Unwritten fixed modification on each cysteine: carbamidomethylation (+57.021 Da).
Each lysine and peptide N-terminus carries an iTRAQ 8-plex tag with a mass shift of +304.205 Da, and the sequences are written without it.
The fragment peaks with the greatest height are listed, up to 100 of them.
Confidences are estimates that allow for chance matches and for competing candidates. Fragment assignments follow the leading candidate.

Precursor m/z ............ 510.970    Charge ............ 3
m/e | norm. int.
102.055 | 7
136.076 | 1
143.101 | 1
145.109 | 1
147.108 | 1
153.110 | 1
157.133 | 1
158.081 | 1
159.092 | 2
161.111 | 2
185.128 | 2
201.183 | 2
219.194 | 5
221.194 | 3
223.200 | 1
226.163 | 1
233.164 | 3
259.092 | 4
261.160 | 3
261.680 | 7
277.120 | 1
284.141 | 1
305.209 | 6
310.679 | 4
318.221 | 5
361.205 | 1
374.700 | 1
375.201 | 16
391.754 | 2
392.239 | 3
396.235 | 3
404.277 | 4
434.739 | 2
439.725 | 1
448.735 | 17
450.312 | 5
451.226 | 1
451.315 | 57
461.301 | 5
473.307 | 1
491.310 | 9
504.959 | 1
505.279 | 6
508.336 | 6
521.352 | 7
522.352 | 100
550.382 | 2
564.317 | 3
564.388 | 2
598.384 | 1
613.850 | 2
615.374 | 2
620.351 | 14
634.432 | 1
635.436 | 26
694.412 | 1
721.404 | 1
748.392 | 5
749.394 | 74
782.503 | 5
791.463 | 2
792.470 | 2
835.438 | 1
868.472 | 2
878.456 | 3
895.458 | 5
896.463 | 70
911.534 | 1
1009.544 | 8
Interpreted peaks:
| m/z | ion |
|---|---|
| 451.315 | y1 |
| 226.163 | y1^2 |
| 522.352 | y2 |
| 261.680 | y2^2 |
| 635.436 | y3 |
| 318.221 | y3^2 |
| 782.503 | y4 |
| 391.754 | y4^2 |
| 392.239 | b1 |
| 491.310 | b2 |
| 620.351 | b3 |
| 749.394 | b4 |
| 896.463 | b5 |
| 1009.544 | b6 |
| 878.456 | b5-H2O |
| 721.404 | a4 |
| 868.472 | a5 |
| 504.959 | p-H2O^3 |
| 157.133 | internal LA-CO |
| 185.128 | internal LA |
| 233.164 | internal FL-CO |
| 259.092 | internal EE |
| 261.160 | internal FL |
| 102.055 | immonium E |
| 305.209 | intact tag |
Plausible peptides: {"SVEEFLAK": "confident"}
Mods: only the fixed ones; Formula: C56[13C]14H115N15[15N]2O20; Backbone bonds with an ion: 7 of 7; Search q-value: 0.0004; From protein: Trafficking protein particle complex subunit (PTTT1_LOCUS31367, A0A8J9TQN1); Taxon: Phaeodactylum tricornutum; Neutral mass: 1529.888 Da; Order not shown by the fragments: none

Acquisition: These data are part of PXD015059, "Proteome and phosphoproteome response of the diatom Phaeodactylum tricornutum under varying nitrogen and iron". The sample originates from Phaeodactylum tricornutum. Experimental condition: material: cells. Enzymatic digestion was performed using trypsin. Tandem mass spectra were obtained on LTQ Orbitrap Velos.